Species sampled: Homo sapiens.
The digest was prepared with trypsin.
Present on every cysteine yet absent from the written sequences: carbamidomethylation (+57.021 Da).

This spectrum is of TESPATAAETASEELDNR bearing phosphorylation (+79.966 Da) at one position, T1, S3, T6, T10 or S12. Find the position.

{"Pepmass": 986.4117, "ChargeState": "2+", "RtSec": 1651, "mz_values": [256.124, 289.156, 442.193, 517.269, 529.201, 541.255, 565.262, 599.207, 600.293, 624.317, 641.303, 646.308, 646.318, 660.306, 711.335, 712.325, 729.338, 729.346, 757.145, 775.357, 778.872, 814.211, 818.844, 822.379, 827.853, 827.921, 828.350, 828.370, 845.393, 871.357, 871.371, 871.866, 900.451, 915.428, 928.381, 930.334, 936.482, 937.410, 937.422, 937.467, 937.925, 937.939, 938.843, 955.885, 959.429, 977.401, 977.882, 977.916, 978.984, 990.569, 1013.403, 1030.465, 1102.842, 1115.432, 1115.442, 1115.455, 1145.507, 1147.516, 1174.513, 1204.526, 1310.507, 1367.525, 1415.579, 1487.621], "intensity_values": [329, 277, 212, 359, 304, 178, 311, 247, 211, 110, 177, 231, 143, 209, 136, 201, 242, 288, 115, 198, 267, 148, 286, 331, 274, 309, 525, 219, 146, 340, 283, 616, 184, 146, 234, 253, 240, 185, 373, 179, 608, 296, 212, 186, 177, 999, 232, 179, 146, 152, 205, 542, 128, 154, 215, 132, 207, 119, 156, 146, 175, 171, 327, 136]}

Placement on S12 fits b10 at 959.429, y8 at 1013.403 and b11 at 1030.465; placement on T10 does not. The signal assigned to b8 at 729.338, y8 at 1013.403 and b11 at 1030.465 is compatible with S12 and not with T6. Supporting ion data: b8 at 729.338, y15++ at 827.853 and b11 at 1030.465. Fit: S12, not S3. TESPATAAETAS[Phospho]EELDNR, modified at S12.

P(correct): 90%
Runners-up: TESPATAAET[Phospho]ASEELDNR [10%]
Marked peaks under the best match:
289.156: y2
517.269: y4
646.318: y5
711.335: b8-H2O
729.338: b8
775.357: y6
778.872: y15-H3PO4++
818.844: y15-H2O++
822.379: y16-H3PO4++
827.853: y15++
828.350: y15++ isotope
871.371: y16++
915.428: y8-H3PO4
937.422: precursor-H3PO4++
937.925: precursor-H3PO4++ isotope
959.429: b10
977.401: precursor-H2O++
977.916: precursor-NH3++
1013.403: y8
1030.465: b11
1145.507: y10-H3PO4
1367.525: y12-H2O